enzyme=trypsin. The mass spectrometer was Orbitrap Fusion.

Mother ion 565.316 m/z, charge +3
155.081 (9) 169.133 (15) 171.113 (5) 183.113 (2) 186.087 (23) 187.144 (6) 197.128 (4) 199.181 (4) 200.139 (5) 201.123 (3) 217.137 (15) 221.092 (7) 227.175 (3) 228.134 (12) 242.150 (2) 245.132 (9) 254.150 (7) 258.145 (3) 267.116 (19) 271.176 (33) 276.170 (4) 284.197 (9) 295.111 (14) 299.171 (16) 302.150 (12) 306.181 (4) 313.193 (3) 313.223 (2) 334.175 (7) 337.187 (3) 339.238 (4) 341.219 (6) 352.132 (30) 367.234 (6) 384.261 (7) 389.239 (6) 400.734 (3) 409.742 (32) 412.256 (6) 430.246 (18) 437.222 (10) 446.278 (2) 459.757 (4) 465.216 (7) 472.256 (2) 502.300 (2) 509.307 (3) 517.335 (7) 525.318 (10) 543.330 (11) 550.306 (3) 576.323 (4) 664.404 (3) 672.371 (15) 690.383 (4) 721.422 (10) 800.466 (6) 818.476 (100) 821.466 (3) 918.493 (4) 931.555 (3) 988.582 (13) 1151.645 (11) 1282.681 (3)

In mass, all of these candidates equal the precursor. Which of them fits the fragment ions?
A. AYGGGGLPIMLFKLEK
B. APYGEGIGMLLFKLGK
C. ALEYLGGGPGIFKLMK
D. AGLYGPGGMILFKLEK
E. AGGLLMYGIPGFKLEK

AGGLLMYGIPGFKLEK, listed as E.

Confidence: near certain
Matched peaks: y3 = 389.24 | y4 = 517.34 | y5 = 664.40 | y6 = 721.42 | y7 = 818.48 | y7 2+ = 409.74 | y8 = 931.56 | y9 = 988.58 | y10 = 1151.65 | y10 2+ = 576.32 | y11 = 1282.68 | b3 = 186.09 | b4 = 299.17 | b5 = 412.26 | y2-H2O = 258.15 | y7-H2O = 800.47 | y7-H2O 2+ = 400.73 | a4 = 271.18 | a5 = 384.26 | internal GGL = 228.13 | internal GLL = 284.20 | internal PGF = 302.15 | internal YGI = 334.18 | internal GGLL = 341.22 | internal MYG = 352.13 | internal PGFK = 430.25 | internal GFKL = 446.28 | internal LMYG = 465.22 | internal PGFKL = 543.33 | internal PGFKLE = 672.37